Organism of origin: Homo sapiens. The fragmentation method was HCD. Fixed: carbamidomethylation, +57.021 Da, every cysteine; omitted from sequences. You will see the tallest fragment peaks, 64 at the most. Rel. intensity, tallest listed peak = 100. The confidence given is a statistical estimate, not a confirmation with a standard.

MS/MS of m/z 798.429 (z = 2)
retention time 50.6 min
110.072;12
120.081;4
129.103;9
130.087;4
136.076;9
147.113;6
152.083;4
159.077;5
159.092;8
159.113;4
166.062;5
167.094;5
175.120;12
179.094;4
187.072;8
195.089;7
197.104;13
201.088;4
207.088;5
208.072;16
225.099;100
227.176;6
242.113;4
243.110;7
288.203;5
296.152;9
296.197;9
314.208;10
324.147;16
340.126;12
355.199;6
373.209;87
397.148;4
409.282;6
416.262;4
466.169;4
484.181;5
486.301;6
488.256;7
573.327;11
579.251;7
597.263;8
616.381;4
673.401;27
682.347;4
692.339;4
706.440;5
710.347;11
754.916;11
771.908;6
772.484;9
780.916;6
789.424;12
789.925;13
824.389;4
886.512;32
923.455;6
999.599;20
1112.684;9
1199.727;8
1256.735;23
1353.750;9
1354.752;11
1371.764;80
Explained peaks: {"175.12": "y1 +R", "416.26": "y3 +LQ", "616.38": "y5 +SL", "673.40": "y6 +G", "886.51": "y8 +NV", "999.60": "y9 +I", "1112.68": "y10 +L", "1199.73": "y11 +S", "1256.74": "y12 +G", "1371.76": "y13 +N[Deamidated]", "754.92": "y14^2 +H", "225.10": "b2 +SH", "340.13": "b3 +N[Deamidated]", "397.15": "b4 +G", "484.18": "b5 +S", "597.26": "b6 +L", "710.35": "b7 +I", "824.39": "b8 +N", "923.46": "b9 +V", "1353.75": "y13-H2O", "207.09": "b2-H2O", "466.17": "b5-H2O", "579.25": "b6-H2O", "692.34": "b7-H2O", "197.10": "a2", "789.42": "precursor-H2O^2", "789.93": "precursor-NH3^2", "227.18": "LI internal", "296.20": "SLI-H2O internal", "314.21": "SLI internal", "110.07": "imm H", "1354.75": "y13-H2O isotope"}
Interpretation: SHN[Deamidated]GSLINVGSLLQR
Certainty: 99%
Elemental formula: C67H114N22O23; Calculated monoisotopic mass: 1594.8427 Da; Intensity explained: 62%; Backbone bonds with an ion: 12 of 14; Species: Homo sapiens